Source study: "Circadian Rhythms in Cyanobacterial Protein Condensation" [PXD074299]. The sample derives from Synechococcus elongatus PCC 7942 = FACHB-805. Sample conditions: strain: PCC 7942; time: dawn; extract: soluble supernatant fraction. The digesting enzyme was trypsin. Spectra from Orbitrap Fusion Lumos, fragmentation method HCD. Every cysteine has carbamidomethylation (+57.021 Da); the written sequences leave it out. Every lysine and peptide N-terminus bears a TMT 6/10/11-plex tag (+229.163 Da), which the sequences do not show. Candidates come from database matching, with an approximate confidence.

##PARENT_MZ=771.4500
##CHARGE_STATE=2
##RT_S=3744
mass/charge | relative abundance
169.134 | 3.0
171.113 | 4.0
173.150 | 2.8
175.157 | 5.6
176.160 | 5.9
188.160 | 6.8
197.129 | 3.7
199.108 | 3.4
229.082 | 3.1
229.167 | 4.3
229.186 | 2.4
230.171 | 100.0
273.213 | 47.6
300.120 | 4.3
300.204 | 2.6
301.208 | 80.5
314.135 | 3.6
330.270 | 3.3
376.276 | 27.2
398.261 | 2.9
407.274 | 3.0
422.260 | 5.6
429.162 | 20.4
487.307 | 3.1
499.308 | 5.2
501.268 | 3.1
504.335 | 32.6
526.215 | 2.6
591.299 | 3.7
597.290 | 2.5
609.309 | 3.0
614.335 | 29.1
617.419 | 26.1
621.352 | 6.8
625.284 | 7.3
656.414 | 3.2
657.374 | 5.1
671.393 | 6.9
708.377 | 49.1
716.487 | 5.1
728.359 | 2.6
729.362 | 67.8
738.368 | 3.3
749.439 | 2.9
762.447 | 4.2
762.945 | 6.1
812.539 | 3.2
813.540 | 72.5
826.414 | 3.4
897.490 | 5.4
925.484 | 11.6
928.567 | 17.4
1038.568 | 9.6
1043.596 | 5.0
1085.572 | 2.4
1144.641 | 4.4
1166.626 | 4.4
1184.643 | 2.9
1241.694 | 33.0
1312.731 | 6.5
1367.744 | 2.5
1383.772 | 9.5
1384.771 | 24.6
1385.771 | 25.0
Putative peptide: APTDDPVIQK
Match confidence: near certain
Chemical formula: C63[13C]8H118N14[15N]2O21
Mass error: -0.8 ppm
Intensity explained: 76%
Protein match: Protein translocase subunit SecA (secA, Q55357)
Protein's organism: Synechococcus elongatus
Observed mass: 1540.885 Da
Peak annotations: int. PV-CO at 169.134; int. PT-CO at 171.113; int. PV at 197.129; int. PT at 199.108; cleaved tag at 230.171; a(1) at 273.213; b(1) at 301.208; int. PTD at 314.135; y(1) at 376.276; b(2) at 398.261; y(5)^2 at 407.274; int. PTDD at 429.162; y(2)-NH3 at 487.307; b(3) at 499.308; y(2) at 504.335; int. PTDDP at 526.215; b(4) at 614.335; y(3) at 617.419; y(9)^2 at 621.352; int. PTDDPV at 625.284; y(4) at 716.487; b(5) at 729.362; precursor-H2O^2 at 762.447; precursor-NH3^2 at 762.945; y(5) at 813.540; b(6) at 826.414; a(7) at 897.490; b(7) at 925.484; y(6) at 928.567; b(8) at 1038.568; y(7) at 1043.596; y(8) at 1144.641; b(9) at 1166.626; y(9) at 1241.694